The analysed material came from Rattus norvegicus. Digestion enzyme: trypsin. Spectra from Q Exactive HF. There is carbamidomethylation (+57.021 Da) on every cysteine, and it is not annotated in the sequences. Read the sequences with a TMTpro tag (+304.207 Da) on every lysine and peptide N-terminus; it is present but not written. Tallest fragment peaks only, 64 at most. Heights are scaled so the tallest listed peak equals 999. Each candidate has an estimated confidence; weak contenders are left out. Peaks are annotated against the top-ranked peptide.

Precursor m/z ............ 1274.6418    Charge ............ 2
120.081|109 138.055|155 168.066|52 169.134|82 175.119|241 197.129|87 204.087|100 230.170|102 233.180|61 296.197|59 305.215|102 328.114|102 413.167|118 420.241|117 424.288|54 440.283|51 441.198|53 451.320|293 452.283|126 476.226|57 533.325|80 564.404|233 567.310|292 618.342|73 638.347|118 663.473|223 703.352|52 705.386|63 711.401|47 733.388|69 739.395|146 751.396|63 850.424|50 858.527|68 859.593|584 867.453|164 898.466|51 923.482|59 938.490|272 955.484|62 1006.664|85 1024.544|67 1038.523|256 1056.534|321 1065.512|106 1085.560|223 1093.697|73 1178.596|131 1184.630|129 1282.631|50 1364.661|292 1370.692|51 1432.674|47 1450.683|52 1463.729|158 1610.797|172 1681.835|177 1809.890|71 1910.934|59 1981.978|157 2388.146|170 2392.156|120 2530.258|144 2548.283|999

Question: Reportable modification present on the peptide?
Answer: None to report.

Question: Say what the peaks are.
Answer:
  175.119 y1 +R
  476.226 y3 +WD
  703.352 y5 +NI
  850.424 y6 +F
  1065.512 y8 +SQ
  1178.596 y9 +L
  1364.661 y11 +GE
  1463.729 y12 +V
  1610.797 y13 +F
  1681.835 y14 +A
  1809.890 y15 +Q
  1910.934 y16 +T
  1981.978 y17 +A
  452.283 b1 +F
  567.310 b2 +D
  638.347 b3 +A
  739.395 b4 +T
  867.453 b5 +Q
  938.490 b6 +A
  1085.560 b7 +F
  1184.630 b8 +V
  1370.692 b10 +GE
  424.288 a1
  711.401 a4
  2548.283 prec
  120.081 imm. F
  305.215 intact tag

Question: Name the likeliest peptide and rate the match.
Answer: FDATQAFVGELSQFNIWDR
Estimated confidence: high, 99%

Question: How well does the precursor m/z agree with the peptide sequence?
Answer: The computed m/z is 1274.6432; the error is therefore -1.1 ppm.

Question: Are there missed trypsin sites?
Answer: Zero.